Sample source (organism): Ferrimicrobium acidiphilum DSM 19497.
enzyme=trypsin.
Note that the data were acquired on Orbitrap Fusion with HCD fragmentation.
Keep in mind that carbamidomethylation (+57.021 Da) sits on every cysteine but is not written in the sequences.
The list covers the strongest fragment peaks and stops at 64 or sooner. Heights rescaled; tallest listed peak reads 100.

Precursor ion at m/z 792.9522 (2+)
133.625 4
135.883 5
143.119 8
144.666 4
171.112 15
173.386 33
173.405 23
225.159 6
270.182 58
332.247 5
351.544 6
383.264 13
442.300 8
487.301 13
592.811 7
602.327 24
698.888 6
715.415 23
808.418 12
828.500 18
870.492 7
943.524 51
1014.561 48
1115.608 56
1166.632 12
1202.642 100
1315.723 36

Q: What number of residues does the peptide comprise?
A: Length: 15 residues.

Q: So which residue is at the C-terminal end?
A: Arginine, R.

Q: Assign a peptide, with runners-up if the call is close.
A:
- GIVLSTADLIDQLAR - 99%

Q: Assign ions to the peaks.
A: 143.12 a2 | 171.11 b2 | 270.18 b3 | 383.26 b4 | 487.30 y4 | 602.33 y5 | 698.89 y13-H2O++ | 715.42 y6 | 828.50 y7 | 870.49 b9 | 943.52 y8 | 1014.56 y9 | 1115.61 y10 | 1202.64 y11 | 1315.72 y12